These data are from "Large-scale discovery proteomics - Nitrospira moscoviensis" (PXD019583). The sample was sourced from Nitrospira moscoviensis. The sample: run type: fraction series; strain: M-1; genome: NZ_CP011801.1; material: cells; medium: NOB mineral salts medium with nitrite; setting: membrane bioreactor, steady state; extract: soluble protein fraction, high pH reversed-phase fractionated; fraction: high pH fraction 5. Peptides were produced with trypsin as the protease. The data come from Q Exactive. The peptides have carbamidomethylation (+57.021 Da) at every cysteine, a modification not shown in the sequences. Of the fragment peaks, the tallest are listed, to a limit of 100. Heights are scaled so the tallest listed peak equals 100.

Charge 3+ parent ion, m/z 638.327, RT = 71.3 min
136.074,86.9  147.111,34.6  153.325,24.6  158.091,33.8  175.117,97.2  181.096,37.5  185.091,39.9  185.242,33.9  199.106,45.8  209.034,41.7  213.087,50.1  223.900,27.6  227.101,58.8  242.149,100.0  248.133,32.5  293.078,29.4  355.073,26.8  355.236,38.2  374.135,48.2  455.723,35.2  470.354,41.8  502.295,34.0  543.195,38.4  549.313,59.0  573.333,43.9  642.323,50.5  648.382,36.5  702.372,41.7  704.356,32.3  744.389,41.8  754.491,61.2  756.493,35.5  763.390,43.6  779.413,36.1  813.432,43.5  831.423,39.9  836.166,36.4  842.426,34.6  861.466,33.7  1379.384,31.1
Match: LQIPM[Oxidation]EGLSPEEALQNK 90%
Modifications: oxidation on M5 | Formula: C82H137N21O29S | Theoretical neutral mass: 1911.9612 Da | Intensity explained: 19% | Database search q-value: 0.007 | Source protein: Putative RNA polymerase sigma-E factor (Sigma-24) (NITMOv2_4588, A0A0K2GJ48) | Organism: Nitrospira moscoviensis | Order taken from the database: L1-Q2, P4-P10, L14-N16
Peak labels:
147.111 → y1
502.295 → y4
573.333 → y5
702.372 → y6
831.423 → y7
242.149 → b2
355.236 → b3